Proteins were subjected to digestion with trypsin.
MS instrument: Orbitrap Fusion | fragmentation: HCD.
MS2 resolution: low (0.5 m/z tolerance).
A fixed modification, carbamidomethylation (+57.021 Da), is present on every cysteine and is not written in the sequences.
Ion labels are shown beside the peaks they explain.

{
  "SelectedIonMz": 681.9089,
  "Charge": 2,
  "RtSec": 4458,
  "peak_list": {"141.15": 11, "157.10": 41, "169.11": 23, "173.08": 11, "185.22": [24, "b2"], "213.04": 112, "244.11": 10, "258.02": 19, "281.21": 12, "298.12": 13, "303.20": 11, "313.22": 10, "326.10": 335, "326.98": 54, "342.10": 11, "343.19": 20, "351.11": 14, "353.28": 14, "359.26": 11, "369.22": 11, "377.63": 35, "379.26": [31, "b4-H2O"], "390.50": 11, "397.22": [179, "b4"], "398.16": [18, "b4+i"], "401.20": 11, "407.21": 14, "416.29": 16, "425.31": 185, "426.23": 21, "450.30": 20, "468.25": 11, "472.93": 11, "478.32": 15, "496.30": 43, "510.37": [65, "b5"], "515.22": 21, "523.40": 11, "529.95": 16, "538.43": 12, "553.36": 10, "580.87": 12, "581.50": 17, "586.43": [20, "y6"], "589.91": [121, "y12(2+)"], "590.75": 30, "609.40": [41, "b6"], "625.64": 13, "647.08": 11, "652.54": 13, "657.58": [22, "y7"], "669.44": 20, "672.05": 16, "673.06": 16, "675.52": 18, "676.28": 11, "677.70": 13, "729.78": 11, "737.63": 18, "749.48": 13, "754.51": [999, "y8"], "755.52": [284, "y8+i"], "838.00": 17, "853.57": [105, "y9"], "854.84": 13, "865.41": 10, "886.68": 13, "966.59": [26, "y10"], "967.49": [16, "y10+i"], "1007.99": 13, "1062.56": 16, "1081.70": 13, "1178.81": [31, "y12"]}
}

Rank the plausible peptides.
LAPDLVPAAVIAGR
Match probability: 99%

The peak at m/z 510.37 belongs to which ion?
The peak at m/z 510.37 is assigned to b5, which represents the first 5 residues (LAPDL), charge 1+.

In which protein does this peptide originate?
Heme biosynthesis protein HemY (KEC54_03980, A0AAX3WJA2), residues 256 to 269.